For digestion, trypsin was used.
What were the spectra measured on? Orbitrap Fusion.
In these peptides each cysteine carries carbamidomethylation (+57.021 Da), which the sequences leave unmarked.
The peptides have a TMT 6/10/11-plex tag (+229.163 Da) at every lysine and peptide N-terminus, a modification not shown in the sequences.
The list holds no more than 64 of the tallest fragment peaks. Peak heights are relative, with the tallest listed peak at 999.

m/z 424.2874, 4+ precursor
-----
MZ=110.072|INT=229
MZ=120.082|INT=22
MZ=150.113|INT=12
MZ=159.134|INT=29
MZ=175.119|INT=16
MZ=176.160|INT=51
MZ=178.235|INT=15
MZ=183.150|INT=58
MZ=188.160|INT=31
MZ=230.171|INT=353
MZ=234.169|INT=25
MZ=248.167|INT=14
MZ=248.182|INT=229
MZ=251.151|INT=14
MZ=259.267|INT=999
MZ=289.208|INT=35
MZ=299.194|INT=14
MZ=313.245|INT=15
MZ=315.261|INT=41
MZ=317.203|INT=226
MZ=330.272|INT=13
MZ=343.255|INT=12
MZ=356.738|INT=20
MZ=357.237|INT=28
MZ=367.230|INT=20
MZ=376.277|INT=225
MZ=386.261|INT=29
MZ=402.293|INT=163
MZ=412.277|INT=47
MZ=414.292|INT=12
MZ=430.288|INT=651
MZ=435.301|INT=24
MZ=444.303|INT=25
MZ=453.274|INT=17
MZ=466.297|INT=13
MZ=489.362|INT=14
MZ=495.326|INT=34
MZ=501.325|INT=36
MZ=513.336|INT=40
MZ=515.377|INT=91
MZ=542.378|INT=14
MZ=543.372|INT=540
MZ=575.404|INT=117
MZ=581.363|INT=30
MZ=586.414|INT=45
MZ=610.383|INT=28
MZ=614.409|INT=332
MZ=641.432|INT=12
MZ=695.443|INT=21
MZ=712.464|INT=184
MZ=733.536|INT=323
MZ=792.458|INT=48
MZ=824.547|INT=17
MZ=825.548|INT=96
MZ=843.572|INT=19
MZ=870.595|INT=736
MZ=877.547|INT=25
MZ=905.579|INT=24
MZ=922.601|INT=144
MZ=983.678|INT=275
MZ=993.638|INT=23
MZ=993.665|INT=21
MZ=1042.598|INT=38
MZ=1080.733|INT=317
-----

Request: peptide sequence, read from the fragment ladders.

Precursor at m/z 424.2874 and 4+, hence neutral mass 1693.120 Da.

y series, C-terminal end first, starting from the mass of water plus a proton (19.018):
y1 376.277: +357.259 = K(+229.16)
y2 733.536: +357.259 = K(+229.16)
y3 870.595: +137.059 = H
y4 983.678: +113.083 = L/I
y5 1080.733: +97.055 = P
Delta mass, final y ion to intact peptide (MH+): 613.39 = a gap, not read here

The b ladder begins at 1.007 (a proton) and is read from the N-terminus:
b1 317.203: +316.196 = S with the terminal +229.16
b2 430.288: +113.085 = L/I
b3 543.372: +113.084 = L/I
b4 614.409: +71.037 = A
b6 824.547: +210.138 = a mass that would fit L/I + P
From the final b ion to the full peptide (MH+, water subtracted): 851.57 = a gap, not read here

The matching peptide is SLLAPLHKK; 1693.122 Da is its calculated mass. The ladders do not distinguish L from I.

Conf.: confident, 99%
What each peak is: 110.072 -> imm. H; 230.171 -> cleaved tag; 251.151 -> internal LH; 289.208 -> a1; 317.203 -> b1; 376.277 -> y1; 402.293 -> a2; 412.277 -> b2-H2O; 430.288 -> b2; 495.326 -> internal HK; 515.377 -> a3; 543.372 -> b3; 586.414 -> a4; 614.409 -> b4; 733.536 -> y2; 824.547 -> b6; 870.595 -> y3; 983.678 -> y4; 1080.733 -> y5